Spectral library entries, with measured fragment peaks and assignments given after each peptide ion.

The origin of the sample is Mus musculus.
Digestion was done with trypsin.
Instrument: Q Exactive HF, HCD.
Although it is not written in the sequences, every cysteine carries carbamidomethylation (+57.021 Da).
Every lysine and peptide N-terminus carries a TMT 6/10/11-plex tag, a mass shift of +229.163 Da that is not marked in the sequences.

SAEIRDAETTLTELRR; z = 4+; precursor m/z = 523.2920
120.081 : 136, 158.092 : 126 = y1-NH3, 159.076 : 154, 175.119 : 1000 = y1, 185.092 : 58, 197.128 : 115 = int TL-H2O, 215.139 : 57 = int TL, 222.656 : 269 = y3^2+, 230.170 : 313 = cleaved tag, 231.098 : 111 = int ET,
248.181 : 148, 253.166 : 230, 281.916 : 130, 288.203 : 133, 301.425 : 316, 314.193 : 66 = y2-NH3, 317.203 : 203 = b1, 323.909 : 292, 360.244 : 160 = a2, 369.784 : 125,
384.271 : 62, 388.239 : 404 = b2, 426.292 : 58 = y3-H2O, 427.278 : 153 = y3-NH3, 451.250 : 151 = b6^2+, 463.757 : 135, 489.287 : 212 = a3, 517.282 : 885 = b3, 537.795 : 56, 551.291 : 229 = b8^2+,
556.320 : 165 = y4-NH3, 579.802 : 62, 592.808 : 112 = b9-H2O^2+, 595.831 : 61, 630.366 : 147 = b4, 638.841 : 65, 643.332 : 122 = b10-H2O^2+, 657.367 : 337 = y5-NH3, 674.393 : 61 = y5, 770.451 : 112 = y6-NH3
Match confidence: 0.99

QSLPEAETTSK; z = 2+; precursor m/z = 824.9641
134.993 : 31, 173.150 : 34, 175.156 : 40, 178.053 : 34, 186.153 : 80, 188.160 : 131, 227.103 : 85 = int PE, 230.170 : 1000 = cleaved tag, 230.176 : 114, 247.197 : 41,
248.181 : 450, 248.187 : 44, 298.139 : 85 = int PEA, 301.428 : 241, 329.239 : 35, 330.234 : 183 = a1, 358.228 : 433 = b1, 376.275 : 190 = y1, 417.266 : 151 = a2, 427.182 : 33 = int PEAE,
427.251 : 140 = b2-H2O, 445.261 : 685 = b2, 463.308 : 172 = y2, 530.350 : 178 = a3, 540.334 : 143 = b3-H2O, 558.345 : 377 = b3, 564.356 : 114 = y3, 627.403 : 38, 665.403 : 118 = y4, 723.962 : 33,
784.440 : 111 = b5, 795.456 : 30, 855.477 : 85 = b6, 865.483 : 152 = y6, 1091.580 : 289 = y8, 1204.659 : 30 = y9, 1291.690 : 38 = y10, 1306.402 : 30, 1491.786 : 37, 1493.795 : 43
Match confidence: 0.99

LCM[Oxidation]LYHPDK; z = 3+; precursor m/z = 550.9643
133.043 : 37 = Imm-C(cam), 136.076 : 482 = Imm-Y, 175.119 : 43, 188.160 : 34, 213.700 : 89, 230.170 : 562 = cleaved tag, 230.177 : 58, 234.135 : 34, 235.119 : 39 = int HP, 248.181 : 149,
273.134 : 56 = int YH-CO, 280.159 : 66, 294.681 : 78 = y3^2+, 301.129 : 38 = int YH, 301.426 : 47, 315.259 : 67 = a1, 343.253 : 142 = b1, 357.159 : 42, 360.280 : 37, 376.275 : 723 = y1,
412.275 : 118, 430.229 : 42, 444.247 : 37, 474.276 : 40 = y2-NH3, 475.290 : 51 = a2, 491.303 : 355 = y2, 503.285 : 357 = b2, 558.327 : 127, 586.322 : 428 = b3-CH4SO, 587.354 : 32,
588.356 : 1000 = y3, 650.321 : 251 = b3, 671.412 : 170, 699.407 : 444 = b4-CH4SO, 725.415 : 34 = y4, 735.411 : 95 = a4, 763.405 : 150 = b4, 834.475 : 167, 862.470 : 201 = b5-CH4SO, 926.470 : 52 = b5
Match confidence: 0.99

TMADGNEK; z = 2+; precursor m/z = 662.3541
173.149 : 79, 175.156 : 51, 176.160 : 71, 186.153 : 62, 188.160 : 115, 230.170 : 1000 = cleaved tag, 230.176 : 72, 248.181 : 17, 287.191 : 90, 301.425 : 128,
303.223 : 164 = a1, 313.207 : 26, 331.217 : 317 = b1, 376.275 : 199 = y1, 418.232 : 45, 434.264 : 71 = a2, 444.248 : 19 = b2-H2O, 462.258 : 201 = b2, 505.300 : 36 = a3, 505.319 : 83 = y2,
533.295 : 82 = b3, 585.308 : 20, 619.361 : 47 = y3, 648.322 : 385 = b4, 676.383 : 268 = y4, 705.345 : 56 = b5, 725.037 : 23, 791.413 : 82 = y5, 819.386 : 63 = b6, 862.445 : 99 = y6,
920.434 : 63 = a7, 948.428 : 48 = b7, 966.440 : 59, 993.485 : 48 = y7, 1094.533 : 17, 1149.552 : 19, 1151.563 : 25, 1165.571 : 82, 1166.570 : 118, 1169.579 : 101
Match confidence: 0.99